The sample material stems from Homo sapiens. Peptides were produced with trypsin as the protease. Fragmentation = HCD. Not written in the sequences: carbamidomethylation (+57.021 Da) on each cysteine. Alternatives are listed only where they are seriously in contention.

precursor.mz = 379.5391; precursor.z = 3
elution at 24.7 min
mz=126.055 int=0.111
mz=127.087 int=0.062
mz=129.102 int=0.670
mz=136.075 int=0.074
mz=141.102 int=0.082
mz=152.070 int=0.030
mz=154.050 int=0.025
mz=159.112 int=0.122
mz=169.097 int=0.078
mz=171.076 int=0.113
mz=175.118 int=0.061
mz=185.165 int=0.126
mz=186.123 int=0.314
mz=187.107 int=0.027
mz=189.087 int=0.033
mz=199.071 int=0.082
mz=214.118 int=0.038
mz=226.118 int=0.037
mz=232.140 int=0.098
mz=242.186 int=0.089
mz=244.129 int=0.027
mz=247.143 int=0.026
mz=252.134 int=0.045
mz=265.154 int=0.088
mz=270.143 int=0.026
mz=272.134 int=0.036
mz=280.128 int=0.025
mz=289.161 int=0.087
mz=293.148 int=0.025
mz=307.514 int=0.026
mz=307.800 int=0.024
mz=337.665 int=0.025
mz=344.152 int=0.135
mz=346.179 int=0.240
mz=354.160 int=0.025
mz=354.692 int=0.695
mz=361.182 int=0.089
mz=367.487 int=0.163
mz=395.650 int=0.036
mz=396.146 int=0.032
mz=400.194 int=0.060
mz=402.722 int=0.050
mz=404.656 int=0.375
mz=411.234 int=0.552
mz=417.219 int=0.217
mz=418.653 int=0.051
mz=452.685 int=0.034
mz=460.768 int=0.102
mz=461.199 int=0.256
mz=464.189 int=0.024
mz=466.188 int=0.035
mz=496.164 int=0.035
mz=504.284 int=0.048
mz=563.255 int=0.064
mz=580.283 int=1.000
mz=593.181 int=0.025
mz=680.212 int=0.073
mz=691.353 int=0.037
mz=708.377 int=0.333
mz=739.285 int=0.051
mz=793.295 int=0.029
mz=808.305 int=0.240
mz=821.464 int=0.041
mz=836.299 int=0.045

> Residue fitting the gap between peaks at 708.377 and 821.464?
Gap: 113.087 | Match: leucine or isoleucine (L/I) | Residue mass: 113.084

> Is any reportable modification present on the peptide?
No.

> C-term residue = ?
Residue: arginine (R).

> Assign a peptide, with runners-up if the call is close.
ESVIKYQNR (confidence 99%)

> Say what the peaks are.
580.283 y4, 354.692 y5^2, 411.234 y6^2, 708.377 y5, 346.179 y5-NH3^2, 417.219 y3, 159.112 int(SV-CO), 460.768 y7^2, 242.186 int(IK), 289.161 y2, 199.071 b2-H2O, 169.097 int(SV-H2O), 136.075 imm. Y, 563.255 y4-NH3, 175.118 y1, 400.194 y3-NH3, 402.722 y6-NH3^2, 504.284 y8^2, 821.464 y6, 691.353 y5-NH3, 272.134 y2-NH3, 189.087 a2, 187.107 int(SV), 307.514 y7^3